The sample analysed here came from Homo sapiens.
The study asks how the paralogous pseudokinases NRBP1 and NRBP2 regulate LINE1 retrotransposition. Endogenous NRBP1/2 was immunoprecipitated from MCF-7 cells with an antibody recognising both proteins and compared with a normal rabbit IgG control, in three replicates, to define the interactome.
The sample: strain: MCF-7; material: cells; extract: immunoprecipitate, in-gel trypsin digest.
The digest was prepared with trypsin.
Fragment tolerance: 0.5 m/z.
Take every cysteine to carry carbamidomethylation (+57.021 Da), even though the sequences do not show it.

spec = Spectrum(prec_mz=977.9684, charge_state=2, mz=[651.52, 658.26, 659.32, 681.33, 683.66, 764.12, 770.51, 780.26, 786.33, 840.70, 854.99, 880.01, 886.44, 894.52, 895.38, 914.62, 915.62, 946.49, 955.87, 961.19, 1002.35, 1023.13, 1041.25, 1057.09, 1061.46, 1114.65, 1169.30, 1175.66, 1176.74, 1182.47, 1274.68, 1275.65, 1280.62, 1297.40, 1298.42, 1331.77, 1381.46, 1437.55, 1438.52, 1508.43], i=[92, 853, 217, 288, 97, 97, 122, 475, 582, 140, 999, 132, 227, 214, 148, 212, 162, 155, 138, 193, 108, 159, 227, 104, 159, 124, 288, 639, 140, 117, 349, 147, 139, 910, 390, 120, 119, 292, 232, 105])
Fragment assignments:
658.26  y6
786.33  y7 +Q
914.62  y8 +Q
1061.46  y9 +F
1175.66  y10 +N
1274.68  y11 +V
1437.55  y12 +Y
1508.43  y13 +A
681.33  b6
780.26  b7 +V
894.52  b8 +N
1297.40  b11 +FQQ
1280.62  b11-NH3
659.32  y6 M+1
895.38  b8 M+1
1176.74  y10 M+1
1275.65  y11 M+1
1298.42  b11 M+1
1438.52  y12 M+1
Proposed sequence: (+26)-SLGYAYVNFQQPADAER
Est. probability: 85%
Other contenders: another sequence or form (prob. 15%)
Monoisotopic mass: 1953.9221 Da
Mass error: +0.1 ppm
Bonds covered: 8 of 16
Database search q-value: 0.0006
Precursor neutral mass: 1953.922 Da
Order taken from the database: S1-Y4, P12-R17